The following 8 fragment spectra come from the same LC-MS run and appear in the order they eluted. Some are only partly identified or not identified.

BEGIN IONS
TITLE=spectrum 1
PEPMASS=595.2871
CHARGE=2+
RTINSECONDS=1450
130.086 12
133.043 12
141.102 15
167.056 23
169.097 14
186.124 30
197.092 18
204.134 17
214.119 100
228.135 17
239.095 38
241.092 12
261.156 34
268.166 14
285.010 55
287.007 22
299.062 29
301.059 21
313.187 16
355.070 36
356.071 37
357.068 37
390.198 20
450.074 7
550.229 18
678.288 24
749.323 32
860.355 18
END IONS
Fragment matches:
- 204.134: y2 +GK
- 390.198: y3 +E(cam)
- 550.229: y4 +C(cam)
- 678.288: y6 +GA
- 749.323: y7 +A
- 214.119: b2 +VN
- 313.187: b3 +V
- 130.086: y1-NH3
- 860.355: y8-NH3
- 197.092: b2-NH3
- 186.124: a2
- 228.135: internal VQ
- 133.043: Imm-C(cam)
What it could be: {"VNVQAGAC(cam)E(cam)GK": 0.60, "VNVQAGAC(cam)EGK(cam)": 0.10}
Localization is not certain.

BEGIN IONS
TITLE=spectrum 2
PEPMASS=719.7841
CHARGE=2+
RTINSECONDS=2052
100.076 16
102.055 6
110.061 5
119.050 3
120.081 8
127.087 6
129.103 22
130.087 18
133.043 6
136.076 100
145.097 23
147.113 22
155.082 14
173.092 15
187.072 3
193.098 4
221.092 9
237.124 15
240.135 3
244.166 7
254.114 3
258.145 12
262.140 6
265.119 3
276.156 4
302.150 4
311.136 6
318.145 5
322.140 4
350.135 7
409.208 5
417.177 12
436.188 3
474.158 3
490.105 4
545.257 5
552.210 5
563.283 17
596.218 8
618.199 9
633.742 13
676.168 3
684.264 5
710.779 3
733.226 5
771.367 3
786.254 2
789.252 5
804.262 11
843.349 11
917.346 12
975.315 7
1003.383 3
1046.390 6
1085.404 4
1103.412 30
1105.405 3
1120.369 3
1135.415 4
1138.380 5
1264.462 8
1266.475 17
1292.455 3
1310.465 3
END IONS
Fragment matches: no ion series assigned
What it could be: unknown

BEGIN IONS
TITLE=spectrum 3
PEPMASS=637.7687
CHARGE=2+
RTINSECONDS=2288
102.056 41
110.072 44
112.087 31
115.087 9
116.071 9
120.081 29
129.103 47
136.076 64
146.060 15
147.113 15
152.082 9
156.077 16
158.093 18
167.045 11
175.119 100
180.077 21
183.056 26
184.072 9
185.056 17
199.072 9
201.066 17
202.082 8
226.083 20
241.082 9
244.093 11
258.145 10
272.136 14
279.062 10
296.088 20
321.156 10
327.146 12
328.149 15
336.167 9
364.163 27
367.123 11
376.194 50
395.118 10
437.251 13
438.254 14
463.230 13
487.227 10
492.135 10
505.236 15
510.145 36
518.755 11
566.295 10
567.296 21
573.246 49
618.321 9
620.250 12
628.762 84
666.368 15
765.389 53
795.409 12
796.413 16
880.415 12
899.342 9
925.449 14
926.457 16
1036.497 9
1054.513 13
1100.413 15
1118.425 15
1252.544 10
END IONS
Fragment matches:
- 175.119: y1 +R
- 376.194: y3 +SN
- 505.236: y4 +E
- 618.321: y5 +L
- 765.389: y6 +F
- 880.415: y7 +D
- 573.246: y9++ +NE(na)
- 244.093: b2 +EN
- 395.118: b3 +E(na)
- 510.145: b4 +D
- 899.342: b7 +FLE
- 1100.413: b9 +SN
- 158.093: y1-NH3
- 272.136: y2-NH3
- 487.227: y4-H2O
- 226.083: b2-H2O
- 492.135: b4-H2O
- 102.056: a1
- 367.123: a3
- 628.762: parent-H2O++
- 184.072: internal SN-H2O
- 202.082: internal SN
- 112.087: Imm-R-NH3
- 120.081: Imm-F
What it could be: {"ENEDFLESNR with a sodium ion in place of a proton (+21.982 Da); the site is not settled": 0.90}

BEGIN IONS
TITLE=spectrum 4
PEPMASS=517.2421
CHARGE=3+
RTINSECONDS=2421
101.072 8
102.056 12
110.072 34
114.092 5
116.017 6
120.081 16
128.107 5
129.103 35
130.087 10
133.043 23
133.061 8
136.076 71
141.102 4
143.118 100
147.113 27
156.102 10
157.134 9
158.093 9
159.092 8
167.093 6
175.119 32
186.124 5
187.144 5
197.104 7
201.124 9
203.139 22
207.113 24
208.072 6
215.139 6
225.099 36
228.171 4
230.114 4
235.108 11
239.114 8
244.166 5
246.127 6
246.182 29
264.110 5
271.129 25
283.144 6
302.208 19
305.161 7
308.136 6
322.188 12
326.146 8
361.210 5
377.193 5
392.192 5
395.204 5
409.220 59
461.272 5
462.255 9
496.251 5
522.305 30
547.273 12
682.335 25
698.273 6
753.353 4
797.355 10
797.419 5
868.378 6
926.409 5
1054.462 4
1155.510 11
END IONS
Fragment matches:
- 175.119: y1 +R
- 322.188: y2 +F
- 409.220: y3 +S
- 522.305: y4 +L
- 682.335: y5 +C(cam)
- 797.355: y6 +D
- 926.409: y7 +E
- 1054.462: y8 +Q
- 1155.510: y9 +T
- 201.124: b2 +IS
- 395.204: b3 +H(cam)
- 496.251: b4 +T
- 753.353: b6 +QE
- 868.378: b7 +D
- 158.093: y1-NH3
- 305.161: y2-NH3
- 392.192: y3-NH3
- 377.193: b3-H2O
- 101.072: Imm-Q
- 102.056: Imm-E
- 110.072: Imm-H
- 120.081: Imm-F
- 133.043: Imm-C(cam)
What it could be: {"ISH(cam)TQEDC(cam)LSFR": 0.45, "(cam)-ISHTQEDC(cam)LSFR": 0.30}
Localization is not certain.

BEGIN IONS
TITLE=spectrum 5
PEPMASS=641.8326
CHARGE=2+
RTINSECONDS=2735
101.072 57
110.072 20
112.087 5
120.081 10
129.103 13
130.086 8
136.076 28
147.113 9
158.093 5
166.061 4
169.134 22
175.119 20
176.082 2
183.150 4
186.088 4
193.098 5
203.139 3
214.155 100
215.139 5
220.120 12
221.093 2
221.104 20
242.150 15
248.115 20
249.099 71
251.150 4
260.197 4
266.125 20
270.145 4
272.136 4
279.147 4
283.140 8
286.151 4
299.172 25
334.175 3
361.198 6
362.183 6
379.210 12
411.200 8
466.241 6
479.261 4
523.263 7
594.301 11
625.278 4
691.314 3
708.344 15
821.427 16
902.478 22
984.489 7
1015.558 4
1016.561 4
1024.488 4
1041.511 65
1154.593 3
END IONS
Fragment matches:
- 175.119: y1 +R
- 821.427: y7
- 984.489: y8 +Y
- 1154.593: y10 +GI
- 186.088: b2 +QG
- 299.172: b3 +I
- 101.072: a1
- 158.093: a2
- 334.175: internal GIY
- 112.087: Imm-R-NH3
- 136.076: Imm-Y
What it could be: {"QGIYSK(cam)PGGYR": 0.60}

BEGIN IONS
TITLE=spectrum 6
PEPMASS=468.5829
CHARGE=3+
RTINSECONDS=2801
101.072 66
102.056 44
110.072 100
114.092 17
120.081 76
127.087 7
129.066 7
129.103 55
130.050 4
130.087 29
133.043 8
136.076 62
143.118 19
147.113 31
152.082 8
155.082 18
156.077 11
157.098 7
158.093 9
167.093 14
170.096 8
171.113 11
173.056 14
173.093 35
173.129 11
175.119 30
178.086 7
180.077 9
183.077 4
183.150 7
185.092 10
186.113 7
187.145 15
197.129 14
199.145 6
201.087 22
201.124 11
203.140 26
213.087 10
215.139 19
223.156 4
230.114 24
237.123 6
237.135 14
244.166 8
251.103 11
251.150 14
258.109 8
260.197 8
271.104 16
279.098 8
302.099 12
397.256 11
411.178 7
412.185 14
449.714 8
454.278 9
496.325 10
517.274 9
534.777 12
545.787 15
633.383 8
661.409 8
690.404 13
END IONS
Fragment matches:
- 147.113: y1 +K
- 260.197: y2 +L
- 397.256: y3 +H
- 496.325: y4 +V
- 690.404: y5 +H(cam)
- 517.274: y8++ +DEV
- 545.787: y9++ +G
- 201.087: b2 +AE
- 129.103: y1-H2O
- 130.087: y1-NH3
- 183.077: b2-H2O
- 173.093: a2
- 302.099: internal GDE
- 102.056: Imm-E
- 110.072: Imm-H
What it could be: {"AEIGDEVH(cam)VHLK": 0.65}

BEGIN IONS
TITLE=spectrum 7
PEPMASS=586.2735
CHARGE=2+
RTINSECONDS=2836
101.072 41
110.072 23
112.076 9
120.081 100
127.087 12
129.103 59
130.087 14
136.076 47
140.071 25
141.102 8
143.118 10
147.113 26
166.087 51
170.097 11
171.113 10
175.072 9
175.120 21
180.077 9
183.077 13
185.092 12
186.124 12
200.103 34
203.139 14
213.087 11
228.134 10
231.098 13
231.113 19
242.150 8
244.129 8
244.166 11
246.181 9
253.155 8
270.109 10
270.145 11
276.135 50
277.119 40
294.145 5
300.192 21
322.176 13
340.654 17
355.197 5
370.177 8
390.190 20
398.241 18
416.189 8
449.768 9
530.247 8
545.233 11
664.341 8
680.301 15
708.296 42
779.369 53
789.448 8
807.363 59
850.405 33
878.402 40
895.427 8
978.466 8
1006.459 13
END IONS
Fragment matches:
- 166.087: y1 +F
- 294.145: y2 +Q
- 416.189: b4
- 545.233: b5 +E
- 708.296: b6 +Y
- 807.363: b7 +V
- 878.402: b8 +A
- 1006.459: b9 +Q
- 276.135: y2-H2O
- 277.119: y2-NH3
- 895.427: y7-NH3
- 175.072: a2
- 680.301: a6
- 779.369: a7
- 850.405: a8
- 978.466: a9
- 101.072: Imm-Q
- 120.081: Imm-F
- 136.076: Imm-Y
What it could be: {"DSGREYVAQF": 0.99}
Precursor error: +1.6 ppm | Share of listed intensity explained: 52%

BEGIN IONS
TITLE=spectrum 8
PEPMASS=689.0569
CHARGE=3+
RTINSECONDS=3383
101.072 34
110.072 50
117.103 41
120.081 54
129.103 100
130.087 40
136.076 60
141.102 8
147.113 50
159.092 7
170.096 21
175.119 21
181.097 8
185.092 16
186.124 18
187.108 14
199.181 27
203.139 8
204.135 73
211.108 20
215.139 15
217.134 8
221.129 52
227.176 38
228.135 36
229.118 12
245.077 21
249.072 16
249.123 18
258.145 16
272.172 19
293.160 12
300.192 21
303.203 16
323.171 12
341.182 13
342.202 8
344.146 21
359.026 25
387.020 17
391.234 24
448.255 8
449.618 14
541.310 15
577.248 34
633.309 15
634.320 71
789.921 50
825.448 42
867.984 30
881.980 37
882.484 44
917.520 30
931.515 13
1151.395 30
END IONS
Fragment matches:
- 147.113: y1 +K
- 204.135: y2 +G
- 303.203: y3 +V
- 541.310: b4
- 789.921: b14++
- 881.980: b16++ +AL
- 931.515: b17++ +V
- 129.103: y1-H2O
- 130.087: y1-NH3
- 186.124: y2-H2O
- 187.108: y2-NH3
- 917.520: y18-H2O++
- 101.072: Imm-Q
- 882.484: b16++ M+1
What it could be: {"(cam)-RDVLLNGVQPSRADALVGK": 0.25, "RD(cam)VLLNGVQPSRADALVGK": 0.10}
Localization is not certain.

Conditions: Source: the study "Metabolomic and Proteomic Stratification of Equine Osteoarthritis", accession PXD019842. The origin of the sample is Equus caballus. Conditions of this sample: material: synovial fluid; extract: ProteoMiner depleted. The protease used was trypsin. Note that the instrument was Q Exactive.